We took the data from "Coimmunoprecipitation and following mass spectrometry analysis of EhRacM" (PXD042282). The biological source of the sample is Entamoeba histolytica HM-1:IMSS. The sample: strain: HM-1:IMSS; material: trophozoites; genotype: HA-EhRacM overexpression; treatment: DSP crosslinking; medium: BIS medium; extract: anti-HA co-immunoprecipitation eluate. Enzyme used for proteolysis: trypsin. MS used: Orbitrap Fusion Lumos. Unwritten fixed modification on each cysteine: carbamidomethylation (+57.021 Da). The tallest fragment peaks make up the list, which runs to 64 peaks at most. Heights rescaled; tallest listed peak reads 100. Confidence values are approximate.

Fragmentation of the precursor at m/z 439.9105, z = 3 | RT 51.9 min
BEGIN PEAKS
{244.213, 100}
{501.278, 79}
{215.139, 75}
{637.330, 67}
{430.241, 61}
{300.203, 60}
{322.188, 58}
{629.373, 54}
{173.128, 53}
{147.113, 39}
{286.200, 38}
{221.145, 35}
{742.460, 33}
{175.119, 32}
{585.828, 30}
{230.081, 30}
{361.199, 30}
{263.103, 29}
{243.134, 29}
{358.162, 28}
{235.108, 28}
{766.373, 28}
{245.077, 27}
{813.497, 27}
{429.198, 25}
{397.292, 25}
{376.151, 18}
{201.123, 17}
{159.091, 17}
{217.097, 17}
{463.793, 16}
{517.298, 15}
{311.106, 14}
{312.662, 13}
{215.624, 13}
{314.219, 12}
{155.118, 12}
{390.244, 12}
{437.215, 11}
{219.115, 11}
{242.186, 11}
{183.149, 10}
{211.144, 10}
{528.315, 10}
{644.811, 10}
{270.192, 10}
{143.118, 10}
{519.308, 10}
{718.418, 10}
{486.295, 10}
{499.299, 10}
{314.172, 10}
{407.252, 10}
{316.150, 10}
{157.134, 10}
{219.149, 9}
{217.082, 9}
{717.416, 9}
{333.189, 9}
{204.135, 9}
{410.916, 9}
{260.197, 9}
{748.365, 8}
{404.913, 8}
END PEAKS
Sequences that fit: {"FDELALKAPTGR": "99%"}
Calculated monoisotopic mass: 1316.7089 Da
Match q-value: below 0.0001
Protein match: 60S ribosomal protein L18, putative (EHI_079190, C4LXC8)
Residues: 120-131
Protein's organism: Entamoeba histolytica
Measured neutral mass: 1316.710 Da
Residues the ladder does not order: T10-G11
Peak identities:
175.119 y1
333.189 y3
430.241 y4
215.624 y4++
501.278 y5
629.373 y6
742.460 y7
813.497 y8
407.252 y8++
463.793 y9++
528.315 y10++
585.828 y11++
263.103 b2
519.308 y10-H2O++
235.108 a2
314.172 internal ELA
358.162 internal DEL
429.198 internal DELA